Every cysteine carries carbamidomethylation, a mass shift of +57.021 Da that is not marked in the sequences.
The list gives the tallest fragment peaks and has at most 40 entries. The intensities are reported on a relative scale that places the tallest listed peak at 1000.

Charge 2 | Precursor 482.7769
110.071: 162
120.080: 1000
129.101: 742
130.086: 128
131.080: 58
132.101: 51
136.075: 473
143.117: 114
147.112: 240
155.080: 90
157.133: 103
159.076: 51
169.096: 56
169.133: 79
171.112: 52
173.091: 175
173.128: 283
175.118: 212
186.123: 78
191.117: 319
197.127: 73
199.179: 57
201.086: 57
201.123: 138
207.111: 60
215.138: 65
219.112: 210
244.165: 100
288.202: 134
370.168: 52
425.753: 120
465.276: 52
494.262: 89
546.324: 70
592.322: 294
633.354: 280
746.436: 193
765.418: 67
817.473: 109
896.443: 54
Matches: {"FAISAQTVK": 0.99}
Calculated mass: 963.5389 Da
Precursor mass error: +0.3 ppm
Share of listed intensity explained: 49%
Bonds covered: 5 of 8
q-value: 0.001
Precursor neutral mass: 963.539 Da
Residues the ladder does not order: A5-V8
Marked peaks: F immonium (120.080), y1-H2O+ (129.101), y1-NH3+ (130.086), y1+ (147.112), a2+ (191.117), b2+ (219.112), y5+ (546.324), y6+ (633.354), y7+ (746.436), y8+ (817.473)

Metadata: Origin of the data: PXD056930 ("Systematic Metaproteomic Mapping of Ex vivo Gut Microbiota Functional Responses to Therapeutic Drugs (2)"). Conditions of this sample: organism: human gut metagenome; material: feces (ex vivo cultured gut microbiota). Digestion was done with trypsin. Spectra were recorded on Orbitrap Exploris 480 using HCD fragmentation.